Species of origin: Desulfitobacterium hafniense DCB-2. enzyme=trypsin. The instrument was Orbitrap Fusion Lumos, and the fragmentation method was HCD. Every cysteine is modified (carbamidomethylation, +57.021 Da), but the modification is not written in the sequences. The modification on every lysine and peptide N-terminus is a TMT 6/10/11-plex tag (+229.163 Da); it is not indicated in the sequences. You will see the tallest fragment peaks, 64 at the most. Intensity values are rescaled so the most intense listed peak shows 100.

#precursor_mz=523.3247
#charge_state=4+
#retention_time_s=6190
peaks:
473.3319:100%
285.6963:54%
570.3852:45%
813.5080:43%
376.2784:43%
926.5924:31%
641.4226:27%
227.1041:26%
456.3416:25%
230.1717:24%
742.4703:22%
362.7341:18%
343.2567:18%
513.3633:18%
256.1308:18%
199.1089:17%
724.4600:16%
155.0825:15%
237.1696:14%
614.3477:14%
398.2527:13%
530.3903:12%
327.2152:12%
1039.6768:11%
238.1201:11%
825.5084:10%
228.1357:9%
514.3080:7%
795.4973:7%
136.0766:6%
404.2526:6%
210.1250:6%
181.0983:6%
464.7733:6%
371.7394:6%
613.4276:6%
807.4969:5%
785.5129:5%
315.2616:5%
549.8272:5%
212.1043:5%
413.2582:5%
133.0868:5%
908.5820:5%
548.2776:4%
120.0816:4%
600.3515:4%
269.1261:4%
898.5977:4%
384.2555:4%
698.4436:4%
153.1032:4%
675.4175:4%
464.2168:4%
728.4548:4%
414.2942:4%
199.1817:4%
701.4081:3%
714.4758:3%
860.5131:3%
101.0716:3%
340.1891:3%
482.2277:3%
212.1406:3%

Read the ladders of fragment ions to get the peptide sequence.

The precursor has m/z 523.3247 and charge 4+, which gives a neutral mass of 2089.270 Da.

y series, C-terminal end first, starting from the mass of water plus a proton (19.018):
y1 376.2784: +357.2606 = K(+229.16)
y2 473.3319: +97.0535 = P
y3 570.3852: +97.0533 = P
y5 728.4548: +158.0696 = a gap that could be A + S, or G + T
y6 825.5084: +97.0536 = P
Step from the last y ion to MH+: 1264.77 = a stretch of undetermined residues

Starting from a proton (1.007), the b series reads from the N-terminus:
b1 343.2567: +342.2494 = L/I with the terminal +229.16
b2 456.3416: +113.0849 = L/I
b3 513.3633: +57.0217 = G
b4 641.4226: +128.0593 = Q
b5 742.4703: +101.0477 = T
b6 813.5080: +71.0377 = A
b7 926.5924: +113.0844 = L/I
b8 1039.6768: +113.0844 = L/I

Between the cleavages of b 1039.6768 and y 825.5084, by the precursor mass: 226.10 = a gap that could be E + P

That gives LLGQTALL<gap 226.10>P<gap 158.0696>PPK; these steps do not settle the rest. L is written for L/I.

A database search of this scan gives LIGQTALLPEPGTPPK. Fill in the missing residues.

- PE: calculated 226.095, observed 226.10
- GT: calculated 158.069, observed 158.0696
The whole peptide comes to 2089.255 Da, against 2089.270 measured.

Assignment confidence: firm, 99%
Assigned peaks: 101.0716 (immonium Q); 155.0825 (int PG); 181.0983 (int TP-H2O); 199.1089 (int TP); 227.1041 (int PE); 230.1717 (tag ion); 237.1696 (y2++); 238.1201 (int PGT-H2O); 256.1308 (int PGT); 285.6963 (y3++); 315.2616 (a1+); 327.2152 (y4-H2O++); 340.1891 (int LPE); 343.2567 (b1+); 376.2784 (y1+); 404.2526 (y6-H2O++); 413.2582 (y6++); 456.3416 (b2+); 473.3319 (y2+); 482.2277 (int PEPGT); 513.3633 (b3+); 570.3852 (y3+); 613.4276 (a4+); 641.4226 (b4+); 714.4758 (a5+); 724.4600 (b5-H2O+); 728.4548 (y5+); 742.4703 (b5+); 785.5129 (a6+); 795.4973 (b6-H2O+); 807.4969 (y6-H2O+); 813.5080 (b6+); 825.5084 (y6+); 898.5977 (a7+); 908.5820 (b7-H2O+); 926.5924 (b7+); 1039.6768 (b8+)